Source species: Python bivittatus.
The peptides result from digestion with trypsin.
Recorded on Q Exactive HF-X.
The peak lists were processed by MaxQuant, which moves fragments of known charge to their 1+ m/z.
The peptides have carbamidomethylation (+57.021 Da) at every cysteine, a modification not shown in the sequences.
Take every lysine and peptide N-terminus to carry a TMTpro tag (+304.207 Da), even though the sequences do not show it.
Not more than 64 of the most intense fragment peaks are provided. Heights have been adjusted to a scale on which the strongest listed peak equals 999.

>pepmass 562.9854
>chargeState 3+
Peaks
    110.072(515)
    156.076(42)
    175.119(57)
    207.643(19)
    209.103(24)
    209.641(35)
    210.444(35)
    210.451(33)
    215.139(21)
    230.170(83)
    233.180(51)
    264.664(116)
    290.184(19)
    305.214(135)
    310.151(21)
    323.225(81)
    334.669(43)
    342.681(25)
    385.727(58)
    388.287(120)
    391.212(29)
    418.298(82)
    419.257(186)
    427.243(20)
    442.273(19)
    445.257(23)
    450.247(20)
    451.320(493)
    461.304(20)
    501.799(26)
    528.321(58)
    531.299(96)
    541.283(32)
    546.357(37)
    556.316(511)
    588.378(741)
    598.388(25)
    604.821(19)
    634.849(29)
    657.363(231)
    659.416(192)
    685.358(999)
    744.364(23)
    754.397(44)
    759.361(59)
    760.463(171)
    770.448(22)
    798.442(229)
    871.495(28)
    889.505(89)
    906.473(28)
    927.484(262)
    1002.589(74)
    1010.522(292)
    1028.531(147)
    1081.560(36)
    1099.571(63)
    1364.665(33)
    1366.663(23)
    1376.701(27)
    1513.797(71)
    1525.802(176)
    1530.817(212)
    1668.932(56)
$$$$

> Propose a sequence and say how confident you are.
1. NHEIETAHK (0.99)

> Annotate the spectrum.
110.072 H immonium, 209.103 internal AH, 305.214 whole tag, 310.151 internal TAH, 334.669 b(3)-NH3++, 391.212 b(4)-NH3++, 419.257 b(1), 445.257 y(5)++, 451.320 y(1), 501.799 y(6)++, 528.321 a(2), 541.283 b(7)-H2O++, 556.316 b(2), 588.378 y(2), 634.849 y(8)++, 657.363 a(3), 659.416 y(3), 685.358 b(3), 760.463 y(4), 770.448 a(4), 798.442 b(4), 871.495 y(5)-H2O, 889.505 y(5), 927.484 b(5), 1002.589 y(6), 1010.522 b(6)-H2O, 1028.531 b(6), 1081.560 b(7)-H2O, 1099.571 b(7)